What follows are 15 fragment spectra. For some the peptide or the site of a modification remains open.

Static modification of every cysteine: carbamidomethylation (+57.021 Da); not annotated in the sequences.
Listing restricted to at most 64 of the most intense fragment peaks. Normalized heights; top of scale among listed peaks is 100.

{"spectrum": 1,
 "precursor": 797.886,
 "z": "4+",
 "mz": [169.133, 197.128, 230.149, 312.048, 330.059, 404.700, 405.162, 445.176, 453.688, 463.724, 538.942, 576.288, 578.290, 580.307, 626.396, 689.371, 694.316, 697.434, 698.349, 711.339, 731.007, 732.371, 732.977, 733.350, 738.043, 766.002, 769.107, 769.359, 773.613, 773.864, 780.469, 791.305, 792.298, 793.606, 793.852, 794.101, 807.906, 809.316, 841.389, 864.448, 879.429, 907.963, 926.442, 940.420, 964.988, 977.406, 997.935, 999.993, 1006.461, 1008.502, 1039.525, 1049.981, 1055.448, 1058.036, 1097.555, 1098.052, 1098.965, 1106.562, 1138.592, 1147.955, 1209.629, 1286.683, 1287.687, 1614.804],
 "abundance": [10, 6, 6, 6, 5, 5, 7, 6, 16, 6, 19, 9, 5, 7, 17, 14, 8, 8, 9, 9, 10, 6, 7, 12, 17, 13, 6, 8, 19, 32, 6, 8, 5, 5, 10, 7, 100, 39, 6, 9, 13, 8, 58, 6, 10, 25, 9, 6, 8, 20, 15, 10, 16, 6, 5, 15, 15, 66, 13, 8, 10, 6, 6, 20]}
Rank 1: TKS(ph)PNSNPAPVSNSIPGNHAVIPNHTNTSR
Posterior probability: 90%
Alternative assignments: TKSPNS(ph)NPAPVSNSIPGNHAVIPNHTNTSR [5%]
Measured neutral mass: 3187.515 Da
Peak labels for the first candidate: y15++ = 807.91, y21++ = 1106.56, y8 = 926.44, b7 = 809.32, b9 = 977.41, y19++ = 1008.50, y15 = 1614.80, y15+++ = 538.94, y21+++ = 738.04, b8++ = 453.69, y21-NH3++ = 1098.05, y9 = 1039.53, y10 = 1138.59, b9-H3PO4 = 879.43, y18++ = 964.99, internal-PV-CO = 169.13, y11 = 1209.63, y16++ = 864.45, internal-PGNHAV = 576.29, b7-H3PO4 = 711.34, y17++ = 907.96, b7-H2O = 791.31, b7++ = 405.16, y8++ = 463.72, internal-PV = 197.13, y19-NH3++ = 999.99, y20++ = 1058.04, b2 = 230.15, b8-NH3++ = 445.18, b7-NH3 = 792.30, y5 = 578.29, y21-H2O++ = 1097.56, b8-H3PO4++ = 404.70

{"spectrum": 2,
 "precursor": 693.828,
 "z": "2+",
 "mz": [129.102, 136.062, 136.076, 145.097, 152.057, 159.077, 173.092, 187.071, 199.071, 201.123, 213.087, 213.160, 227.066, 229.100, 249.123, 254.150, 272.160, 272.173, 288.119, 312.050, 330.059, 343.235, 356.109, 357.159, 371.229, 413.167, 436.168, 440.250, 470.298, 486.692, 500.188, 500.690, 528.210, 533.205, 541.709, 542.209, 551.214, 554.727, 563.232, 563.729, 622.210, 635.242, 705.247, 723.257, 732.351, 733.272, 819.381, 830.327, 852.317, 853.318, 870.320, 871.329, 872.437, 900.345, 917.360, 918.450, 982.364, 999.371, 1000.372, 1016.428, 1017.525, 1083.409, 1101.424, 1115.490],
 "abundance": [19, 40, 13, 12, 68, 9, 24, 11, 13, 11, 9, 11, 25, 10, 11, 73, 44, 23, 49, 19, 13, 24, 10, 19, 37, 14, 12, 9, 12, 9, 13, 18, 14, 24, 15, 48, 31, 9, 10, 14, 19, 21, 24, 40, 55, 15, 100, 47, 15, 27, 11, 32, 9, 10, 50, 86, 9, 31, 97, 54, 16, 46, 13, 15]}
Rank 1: ASLVVSPYMS(ph)PR
Posterior probability: 99%
Measured neutral mass: 1385.641 Da
Peak labels: y7-H3PO4 = 819.38, y8-H3PO4 = 918.45, b3-H2O = 254.15, y6-H3PO4 = 732.35, y8 = 1016.43, y7 = 917.36, y6 = 830.33, b3 = 272.16, b4 = 371.23, a4 = 343.24, y2 = 272.17, y5 = 733.27, b10 = 1115.49, Y immonium = 136.08, b5 = 470.30, internal-LV = 213.16, internal-SL = 201.12, b2 = 159.08

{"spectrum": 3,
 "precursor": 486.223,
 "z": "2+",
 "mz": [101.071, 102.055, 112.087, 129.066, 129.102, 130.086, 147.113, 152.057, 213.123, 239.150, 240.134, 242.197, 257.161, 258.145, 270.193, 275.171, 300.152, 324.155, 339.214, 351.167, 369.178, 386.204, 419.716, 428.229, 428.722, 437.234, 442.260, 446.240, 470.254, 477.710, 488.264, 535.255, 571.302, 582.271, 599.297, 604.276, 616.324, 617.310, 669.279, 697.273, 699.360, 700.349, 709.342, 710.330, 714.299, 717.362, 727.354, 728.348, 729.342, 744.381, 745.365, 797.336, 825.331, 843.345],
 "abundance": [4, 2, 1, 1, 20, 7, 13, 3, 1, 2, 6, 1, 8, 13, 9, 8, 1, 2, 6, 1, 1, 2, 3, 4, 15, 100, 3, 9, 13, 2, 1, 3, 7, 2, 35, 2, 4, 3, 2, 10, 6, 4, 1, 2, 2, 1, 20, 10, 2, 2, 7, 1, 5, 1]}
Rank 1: RLS(ph)MEQK
Posterior probability: 99%
Measured neutral mass: 970.431 Da
Peak labels: precursor-H3PO4++ = 437.23, b5-H3PO4 = 599.30, y1-H2O = 129.10, b6-H3PO4 = 727.35, y1 = 147.11, b4-H3PO4 = 470.25, y2-NH3 = 258.15, b5 = 697.27, b6-H3PO4 isotope = 728.35, b2 = 270.19, y2-H2O = 257.16, y2 = 275.17, y1-NH3 = 130.09, b3-H3PO4 = 339.21, b6 = 825.33, Q immonium = 101.07, y4 = 535.26, E immonium = 102.06, y5-H3PO4 = 604.28, b6-H3PO4 2nd isotope = 729.34, precursor-NH3++ = 477.71, a5 = 669.28, y3-H2O = 386.20, b5-H3PO4++ = 300.15, y6-H3PO4 = 717.36, R-NH3 immonium = 112.09, a6 = 797.34, a2 = 242.20

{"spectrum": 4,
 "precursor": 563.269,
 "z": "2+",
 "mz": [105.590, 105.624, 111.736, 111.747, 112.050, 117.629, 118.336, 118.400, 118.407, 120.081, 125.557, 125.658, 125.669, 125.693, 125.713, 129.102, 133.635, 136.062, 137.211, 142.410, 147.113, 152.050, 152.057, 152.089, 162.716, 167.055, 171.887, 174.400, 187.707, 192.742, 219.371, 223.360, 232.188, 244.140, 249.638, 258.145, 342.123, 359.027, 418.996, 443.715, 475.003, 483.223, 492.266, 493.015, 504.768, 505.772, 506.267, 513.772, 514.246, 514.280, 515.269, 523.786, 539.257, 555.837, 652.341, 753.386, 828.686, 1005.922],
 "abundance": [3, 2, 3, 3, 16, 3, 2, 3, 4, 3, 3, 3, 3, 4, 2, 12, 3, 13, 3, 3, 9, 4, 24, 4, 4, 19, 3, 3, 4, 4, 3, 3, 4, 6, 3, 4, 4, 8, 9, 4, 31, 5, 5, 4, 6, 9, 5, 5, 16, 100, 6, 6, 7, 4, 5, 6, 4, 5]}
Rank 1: RSPS(ph)ELTQK
Posterior probability: 80%
Alternative assignments: RS(ph)PSELTQK [10%]; RSPSELT(ph)QK [5%]
Measured neutral mass: 1124.523 Da
Peak labels for the first candidate: precursor-H3PO4++ = 514.28, y1-H2O = 129.10, y1 = 147.11, b5-H3PO4 = 539.26, b2 = 244.14, b7-H3PO4 = 753.39, b6-H3PO4 = 652.34, y2-NH3 = 258.15

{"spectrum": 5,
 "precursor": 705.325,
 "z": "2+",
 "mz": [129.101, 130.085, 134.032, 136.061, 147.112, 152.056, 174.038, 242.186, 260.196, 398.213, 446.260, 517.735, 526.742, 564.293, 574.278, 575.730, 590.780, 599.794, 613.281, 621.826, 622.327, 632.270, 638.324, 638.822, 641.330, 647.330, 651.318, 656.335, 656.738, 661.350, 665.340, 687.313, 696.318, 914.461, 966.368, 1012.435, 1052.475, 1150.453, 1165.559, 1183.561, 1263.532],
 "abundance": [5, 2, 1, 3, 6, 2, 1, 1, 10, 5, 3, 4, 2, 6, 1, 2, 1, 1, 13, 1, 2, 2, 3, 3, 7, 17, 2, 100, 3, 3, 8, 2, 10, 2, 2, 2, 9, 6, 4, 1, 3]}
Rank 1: SPGRPSS(ph)SQGEIK
Posterior probability: 55%
Alternative assignments: SPGRPS(ph)SSQGEIK [40%]
Measured neutral mass: 1408.635 Da
Peak labels for the first candidate: precursor-H3PO4++ = 656.34, y11++ = 613.28, precursor-H2O++ = 696.32, y2 = 260.20, b11-H3PO4 = 1052.48, y1 = 147.11, b6-H2O = 564.29, b11 = 1150.45, b4 = 398.21, y1-H2O = 129.10, b12-H3PO4 = 1165.56, y4 = 446.26, y6 = 661.35, b12 = 1263.53, y1-NH3 = 130.09, y9-H3PO4 = 914.46, y9 = 1012.44, b11++ = 575.73, b7-H3PO4 = 651.32, b11-H3PO4++ = 526.74, b12++ = 632.27, y2-H2O = 242.19

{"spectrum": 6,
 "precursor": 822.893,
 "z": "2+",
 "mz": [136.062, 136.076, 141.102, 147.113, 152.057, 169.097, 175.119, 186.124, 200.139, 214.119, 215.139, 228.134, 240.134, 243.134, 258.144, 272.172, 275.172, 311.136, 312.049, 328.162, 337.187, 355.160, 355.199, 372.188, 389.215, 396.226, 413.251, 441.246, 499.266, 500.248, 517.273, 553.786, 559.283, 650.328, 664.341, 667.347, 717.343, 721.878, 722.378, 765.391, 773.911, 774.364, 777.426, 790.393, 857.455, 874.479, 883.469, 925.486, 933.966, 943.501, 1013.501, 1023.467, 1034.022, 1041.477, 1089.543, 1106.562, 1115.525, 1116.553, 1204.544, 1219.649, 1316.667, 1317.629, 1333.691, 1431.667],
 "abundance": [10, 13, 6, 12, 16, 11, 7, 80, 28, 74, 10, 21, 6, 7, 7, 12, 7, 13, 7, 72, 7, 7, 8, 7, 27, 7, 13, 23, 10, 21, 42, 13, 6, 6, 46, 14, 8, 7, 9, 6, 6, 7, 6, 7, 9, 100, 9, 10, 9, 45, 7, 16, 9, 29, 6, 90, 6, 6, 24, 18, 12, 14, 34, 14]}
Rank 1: NVNLYS(ph)PLFQNQK
Posterior probability: 99%
Measured neutral mass: 1643.771 Da
Peak labels: y7 = 874.48, y9-H3PO4 = 1106.56, a2 = 186.12, b2 = 214.12, b3 = 328.16, y5 = 664.34, y8-H3PO4 = 943.50, y4 = 517.27, y11-H3PO4 = 1333.69, y8 = 1041.48, internal-NL-CO = 200.14, y3 = 389.22, y9 = 1204.54, b4 = 441.25, y4-NH3 = 500.25, internal-NL = 228.13, y10-H3PO4 = 1219.65, y8-H2O = 1023.47, y11 = 1431.67, y10 = 1317.63, y11-H3PO4++ = 667.35, a4 = 413.25, Y immonium = 136.08, b3-NH3 = 311.14, y9-H3PO4++ = 553.79, y1 = 147.11, y4-H2O = 499.27, y7-NH3 = 857.46, b8-H3PO4 = 883.47, y2-NH3 = 258.14, y3-NH3 = 372.19, y2 = 275.17, y6 = 777.43, precursor-H3PO4++ = 773.91

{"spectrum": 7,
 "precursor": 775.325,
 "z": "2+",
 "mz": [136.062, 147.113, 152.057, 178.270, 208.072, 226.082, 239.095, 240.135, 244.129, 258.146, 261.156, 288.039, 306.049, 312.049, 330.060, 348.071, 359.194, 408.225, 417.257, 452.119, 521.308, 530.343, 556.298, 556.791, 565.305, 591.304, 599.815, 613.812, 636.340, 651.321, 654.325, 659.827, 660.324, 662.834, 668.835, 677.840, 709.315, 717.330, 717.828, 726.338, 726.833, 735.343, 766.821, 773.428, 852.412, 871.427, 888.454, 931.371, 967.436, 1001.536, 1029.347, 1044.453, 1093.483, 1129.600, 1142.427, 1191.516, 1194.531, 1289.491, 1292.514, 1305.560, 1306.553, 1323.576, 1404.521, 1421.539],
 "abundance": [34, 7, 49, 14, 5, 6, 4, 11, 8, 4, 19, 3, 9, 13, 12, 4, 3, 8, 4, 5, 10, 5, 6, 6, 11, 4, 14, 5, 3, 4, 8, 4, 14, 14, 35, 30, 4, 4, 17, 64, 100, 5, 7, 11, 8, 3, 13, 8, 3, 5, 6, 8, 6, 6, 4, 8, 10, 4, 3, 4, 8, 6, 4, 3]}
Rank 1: KETGS(ph)DSEDLFNK
Posterior probability: 98%
Measured neutral mass: 1548.635 Da
Peak labels: precursor-H3PO4++ isotope = 726.83, precursor-H3PO4++ = 726.34, y2 = 261.16, b2-H2O = 240.14, y11-H3PO4 = 1194.53, y4 = 521.31, y3 = 408.23, b9-H3PO4 = 931.37, y2-NH3 = 244.13, b11-H3PO4 = 1191.52, y7 = 852.41, b10-H3PO4 = 1044.45, precursor-NH3++ = 766.82, y1 = 147.11, b9 = 1029.35, y10-H3PO4 = 1093.48, y12-H3PO4 = 1323.58, b12-H3PO4 = 1305.56, y12-NH3 = 1404.52, b10 = 1142.43, b11 = 1289.49, b2 = 258.15, y11 = 1292.51, y5 = 636.34, b3 = 359.19, y8 = 967.44, y12 = 1421.54

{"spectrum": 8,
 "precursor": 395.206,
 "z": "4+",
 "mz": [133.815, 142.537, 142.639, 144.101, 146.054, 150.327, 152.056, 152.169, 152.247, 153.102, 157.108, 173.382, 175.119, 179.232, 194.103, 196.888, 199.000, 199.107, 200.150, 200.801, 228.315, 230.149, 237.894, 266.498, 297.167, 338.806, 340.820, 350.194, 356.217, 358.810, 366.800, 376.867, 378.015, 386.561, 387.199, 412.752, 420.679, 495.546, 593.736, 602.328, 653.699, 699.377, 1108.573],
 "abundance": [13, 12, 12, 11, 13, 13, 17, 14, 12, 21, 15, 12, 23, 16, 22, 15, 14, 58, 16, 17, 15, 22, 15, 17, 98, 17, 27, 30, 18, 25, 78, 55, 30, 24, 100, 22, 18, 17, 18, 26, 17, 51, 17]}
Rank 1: no confident match
Measured neutral mass: 1576.795 Da

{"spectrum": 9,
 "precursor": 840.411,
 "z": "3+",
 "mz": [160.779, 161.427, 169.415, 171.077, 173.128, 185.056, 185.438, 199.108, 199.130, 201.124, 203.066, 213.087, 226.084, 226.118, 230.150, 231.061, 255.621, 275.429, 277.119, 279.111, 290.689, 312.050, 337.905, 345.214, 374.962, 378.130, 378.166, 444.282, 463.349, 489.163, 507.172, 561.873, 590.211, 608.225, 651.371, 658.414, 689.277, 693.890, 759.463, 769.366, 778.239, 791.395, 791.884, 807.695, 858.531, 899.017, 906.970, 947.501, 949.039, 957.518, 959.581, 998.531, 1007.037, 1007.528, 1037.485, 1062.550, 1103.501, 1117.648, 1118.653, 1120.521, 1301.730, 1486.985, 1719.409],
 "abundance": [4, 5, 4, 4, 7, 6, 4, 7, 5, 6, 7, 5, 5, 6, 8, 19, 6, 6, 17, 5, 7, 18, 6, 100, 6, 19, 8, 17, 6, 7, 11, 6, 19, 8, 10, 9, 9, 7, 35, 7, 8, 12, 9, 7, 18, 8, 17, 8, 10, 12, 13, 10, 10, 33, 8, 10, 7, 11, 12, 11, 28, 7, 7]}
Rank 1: DDFETVTKTT(ph)PSGTTVTTLVPTK
Posterior probability: 85%
Alternative assignments: DDFETVT(ph)KTTPSGTTVTTLVPTK [10%]
Measured neutral mass: 2518.211 Da
Peak labels for the first candidate: y3 = 345.21, y7 = 759.46, y13 = 1301.73, b5-H2O = 590.21, b3 = 378.13, b2 = 231.06, y8 = 858.53, y4 = 444.28, internal-FE = 277.12, y17++ = 906.97, y9 = 959.58, y11 isotope = 1118.65, b4 = 507.17, b10-H3PO4 = 1120.52, y11 = 1117.65, y19++ = 1007.04, y13++ = 651.37, y20-H2O++ = 1062.55, y6 = 658.41, b6-H2O = 689.28, b5 = 608.23, y2-H2O = 230.15, b9 = 1037.49, y18-H2O++ = 947.50, internal-FET = 378.17, a2 = 203.07, internal-PT = 199.11, internal-TV-CO = 173.13, b4-H2O = 489.16, internal-TV = 201.12

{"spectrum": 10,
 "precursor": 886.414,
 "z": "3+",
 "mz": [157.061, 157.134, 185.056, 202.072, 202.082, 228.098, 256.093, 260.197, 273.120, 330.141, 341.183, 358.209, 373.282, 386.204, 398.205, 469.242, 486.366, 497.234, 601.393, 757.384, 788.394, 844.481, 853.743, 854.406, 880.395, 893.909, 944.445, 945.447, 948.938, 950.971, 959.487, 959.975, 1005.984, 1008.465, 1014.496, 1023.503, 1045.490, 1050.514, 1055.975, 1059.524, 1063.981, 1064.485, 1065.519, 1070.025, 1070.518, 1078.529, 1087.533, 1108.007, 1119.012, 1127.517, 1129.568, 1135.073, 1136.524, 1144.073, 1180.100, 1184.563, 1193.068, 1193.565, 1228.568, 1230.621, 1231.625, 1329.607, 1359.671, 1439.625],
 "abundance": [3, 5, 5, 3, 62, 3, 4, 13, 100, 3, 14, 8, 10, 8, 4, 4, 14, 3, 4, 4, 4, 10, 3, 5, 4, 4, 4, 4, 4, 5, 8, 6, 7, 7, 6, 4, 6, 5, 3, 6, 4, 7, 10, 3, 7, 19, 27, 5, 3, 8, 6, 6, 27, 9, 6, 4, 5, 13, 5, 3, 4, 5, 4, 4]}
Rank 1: SNAIGAQTQSNKETTS(ph)DNEDLLIK
Posterior probability: 55%
Alternative assignments: SNAIGAQTQSNKETT(ph)SDNEDLLIK [35%]; SNAIGAQTQSNKET(ph)TSDNEDLLIK [5%]
Measured neutral mass: 2656.220 Da
Peak labels for the first candidate: b3 = 273.12, b2 = 202.08, y20++ = 1136.52, y20-H3PO4++ = 1087.53, y4 = 486.37, y2 = 260.20, y21++ isotope = 1193.57, y3 = 373.28, y7 = 844.48, y21-H3PO4++ = 1144.07, b4 = 386.20, a4 = 358.21, y20-H2O++ = 1127.52, y17++ = 1008.47, y18-NH3++ isotope = 1064.49, y10-H3PO4 = 1129.57, y21++ = 1193.07, b2-NH3 = 185.06, y19++ = 1108.01, b9-NH3 = 854.41, y15++ = 893.91, y18-H3PO4++ = 1023.50, b3-NH3 = 256.09, y18-NH3++ = 1063.98, y12-H3PO4 = 1359.67, y16-H2O++ = 948.94, y5 = 601.39, y11-H3PO4 isotope = 1231.63, y12-H2O = 1439.63, internal-QSN = 330.14, y11-H3PO4 = 1230.62, b6-NH3 = 497.23

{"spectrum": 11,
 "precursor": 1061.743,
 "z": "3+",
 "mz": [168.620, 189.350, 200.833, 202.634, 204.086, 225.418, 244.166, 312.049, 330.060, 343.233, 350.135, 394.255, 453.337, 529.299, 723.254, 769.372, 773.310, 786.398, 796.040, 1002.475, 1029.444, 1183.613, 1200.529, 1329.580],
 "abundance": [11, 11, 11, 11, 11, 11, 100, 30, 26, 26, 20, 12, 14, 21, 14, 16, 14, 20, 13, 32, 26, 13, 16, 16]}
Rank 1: unknown
Measured neutral mass: 3182.207 Da

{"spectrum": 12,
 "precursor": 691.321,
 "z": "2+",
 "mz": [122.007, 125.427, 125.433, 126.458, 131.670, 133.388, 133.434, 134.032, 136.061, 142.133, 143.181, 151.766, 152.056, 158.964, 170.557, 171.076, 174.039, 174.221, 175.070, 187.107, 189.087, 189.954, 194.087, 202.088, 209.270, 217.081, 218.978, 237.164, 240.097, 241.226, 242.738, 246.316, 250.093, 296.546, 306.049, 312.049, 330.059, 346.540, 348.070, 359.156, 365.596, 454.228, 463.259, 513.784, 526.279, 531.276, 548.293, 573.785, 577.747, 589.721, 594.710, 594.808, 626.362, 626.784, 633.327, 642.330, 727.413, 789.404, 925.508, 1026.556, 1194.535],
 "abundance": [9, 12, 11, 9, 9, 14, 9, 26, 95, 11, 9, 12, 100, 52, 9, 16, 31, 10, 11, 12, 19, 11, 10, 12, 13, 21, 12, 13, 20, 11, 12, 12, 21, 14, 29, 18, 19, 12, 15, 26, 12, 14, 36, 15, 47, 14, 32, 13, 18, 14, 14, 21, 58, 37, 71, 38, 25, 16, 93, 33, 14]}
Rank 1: no peptide assigned
Measured neutral mass: 1380.627 Da

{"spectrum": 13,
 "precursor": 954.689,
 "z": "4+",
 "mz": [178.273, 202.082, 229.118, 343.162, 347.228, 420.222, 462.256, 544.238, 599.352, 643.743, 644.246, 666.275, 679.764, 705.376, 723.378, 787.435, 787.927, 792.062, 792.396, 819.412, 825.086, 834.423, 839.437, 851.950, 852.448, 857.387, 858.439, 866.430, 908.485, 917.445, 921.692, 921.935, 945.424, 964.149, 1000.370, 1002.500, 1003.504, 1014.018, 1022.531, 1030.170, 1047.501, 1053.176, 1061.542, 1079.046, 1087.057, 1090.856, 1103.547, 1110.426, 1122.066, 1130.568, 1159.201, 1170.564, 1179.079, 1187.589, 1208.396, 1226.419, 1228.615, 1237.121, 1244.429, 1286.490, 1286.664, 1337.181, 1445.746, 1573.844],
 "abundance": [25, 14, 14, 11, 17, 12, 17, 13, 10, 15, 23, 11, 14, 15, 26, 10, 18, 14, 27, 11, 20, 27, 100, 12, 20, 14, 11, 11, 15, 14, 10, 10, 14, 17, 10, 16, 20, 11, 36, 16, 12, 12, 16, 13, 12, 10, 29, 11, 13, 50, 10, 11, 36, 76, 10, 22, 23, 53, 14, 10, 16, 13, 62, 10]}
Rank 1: LDNSNSS(ph)ESETVVNSENNLEKPSSLNIEKDDLSK
Posterior probability: 35%
Alternative assignments: LDNSNS(ph)SESETVVNSENNLEKPSSLNIEKDDLSK [25%]; LDNSNSSES(ph)ETVVNSENNLEKPSSLNIEKDDLSK [25%]; LDNS(ph)NSSESETVVNSENNLEKPSSLNIEKDDLSK [10%]
Measured neutral mass: 3814.727 Da
Peak labels for the first candidate: y21++ = 1187.59, y13 = 1445.75, y22++ = 1237.12, y20++ = 1130.57, y18++ = 1022.53, y21-NH3++ = 1179.08, y21+++ isotope = 792.40, y7 = 834.42, y13++ = 723.38, y22-NH3++ = 1228.62, b11-H2O = 1226.42, y22+++ = 825.09, y15++ isotope = 852.45, y4 = 462.26, y3 = 347.23, y9 = 1061.54, y23++ = 1286.66, y16++ = 908.49, y6 = 705.38, internal-NS = 202.08, b2 = 229.12, y21+++ = 792.06, b11 = 1244.43, y24++ = 1337.18, b5 = 544.24, y15++ = 851.95, y19++ = 1087.06, b3 = 343.16, y18-NH3++ = 1014.02, y14 = 1573.84

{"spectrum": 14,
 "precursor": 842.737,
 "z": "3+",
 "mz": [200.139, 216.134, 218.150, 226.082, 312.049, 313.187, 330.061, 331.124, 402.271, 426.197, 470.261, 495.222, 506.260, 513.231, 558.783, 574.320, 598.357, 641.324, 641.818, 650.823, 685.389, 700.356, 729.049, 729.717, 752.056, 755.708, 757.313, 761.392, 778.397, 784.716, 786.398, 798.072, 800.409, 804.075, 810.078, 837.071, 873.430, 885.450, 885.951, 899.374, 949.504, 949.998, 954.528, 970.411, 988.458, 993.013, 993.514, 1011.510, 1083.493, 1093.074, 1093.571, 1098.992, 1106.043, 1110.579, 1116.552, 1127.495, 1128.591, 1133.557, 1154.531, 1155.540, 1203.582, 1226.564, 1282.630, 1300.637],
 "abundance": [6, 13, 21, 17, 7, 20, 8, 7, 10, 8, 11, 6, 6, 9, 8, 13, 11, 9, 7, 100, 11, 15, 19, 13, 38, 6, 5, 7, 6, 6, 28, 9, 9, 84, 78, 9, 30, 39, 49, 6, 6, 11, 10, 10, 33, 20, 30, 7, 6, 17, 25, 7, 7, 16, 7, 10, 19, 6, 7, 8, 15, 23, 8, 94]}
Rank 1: S(ph)SSSLSKPSSVVPSKDSPDGDAIAK
Posterior probability: 60%
Alternative assignments: SSS(ph)SLSKPSSVVPSKDSPDGDAIAK [20%]; SS(ph)SSLSKPSSVVPSKDSPDGDAIAK [15%]; SSSS(ph)LSKPSSVVPSKDSPDGDAIAK [5%]
Measured neutral mass: 2525.189 Da
Peak labels for the first candidate: y13++ = 650.82, y13 = 1300.64, precursor-H3PO4+++ = 810.08, y18++ isotope = 885.95, y18++ = 885.45, y10 = 988.46, y20++ isotope = 993.51, y9 = 873.43, y8 = 786.40, y22++ isotope = 1093.57, b12 = 1226.56, y2 = 218.15, y20++ = 993.01, internal-SKP = 313.19, y22+++ = 729.05, b12-H3PO4 = 1128.59, y22++ = 1093.07, y12 = 1203.58, y14++ = 700.36, y6 = 574.32, internal-SK = 216.13, y19++ isotope = 950.00, internal-PSSVV = 470.26, b11 = 1127.50, y4 = 402.27, y11++ = 558.78, y13-H2O = 1282.63, y13-H2O++ = 641.82, y11 = 1116.55, b4-H3PO4 = 331.12, b23-H3PO4++ = 1106.04, y19++ = 949.50, y2-H2O = 200.14, b16-H3PO4++ = 778.40, b7 = 757.31

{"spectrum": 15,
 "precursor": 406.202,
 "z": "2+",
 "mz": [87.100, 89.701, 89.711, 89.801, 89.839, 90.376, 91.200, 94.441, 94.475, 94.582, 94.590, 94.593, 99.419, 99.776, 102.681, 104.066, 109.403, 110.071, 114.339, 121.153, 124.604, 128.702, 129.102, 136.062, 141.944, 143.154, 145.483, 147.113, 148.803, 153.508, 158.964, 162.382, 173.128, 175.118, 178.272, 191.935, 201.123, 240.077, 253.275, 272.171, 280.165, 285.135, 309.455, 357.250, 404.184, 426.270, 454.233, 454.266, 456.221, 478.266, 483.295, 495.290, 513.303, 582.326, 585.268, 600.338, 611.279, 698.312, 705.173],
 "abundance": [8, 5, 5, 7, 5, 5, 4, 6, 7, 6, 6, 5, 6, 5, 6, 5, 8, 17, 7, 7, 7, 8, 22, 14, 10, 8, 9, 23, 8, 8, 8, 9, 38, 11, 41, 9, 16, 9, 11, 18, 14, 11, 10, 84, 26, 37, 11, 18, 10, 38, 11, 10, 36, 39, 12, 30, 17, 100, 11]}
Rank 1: LSSS(ph)PLK
Posterior probability: 95%
Alternative assignments: LSS(ph)SPLK [5%]
Measured neutral mass: 810.389 Da
Peak labels for the first candidate: y6 = 698.31, y3 = 357.25, a2 = 173.13, y4-H3PO4 = 426.27, y5-H3PO4 = 513.30, y6-H3PO4 = 600.34, y1 = 147.11, y1-H2O = 129.10, y5 = 611.28, b2 = 201.12, b5-H3PO4 = 454.23

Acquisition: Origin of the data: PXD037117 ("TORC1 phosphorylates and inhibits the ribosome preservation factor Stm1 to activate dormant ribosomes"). The study's record names Saccharomyces cerevisiae and Homo sapiens. These spectra were measured on Orbitrap Fusion Lumos.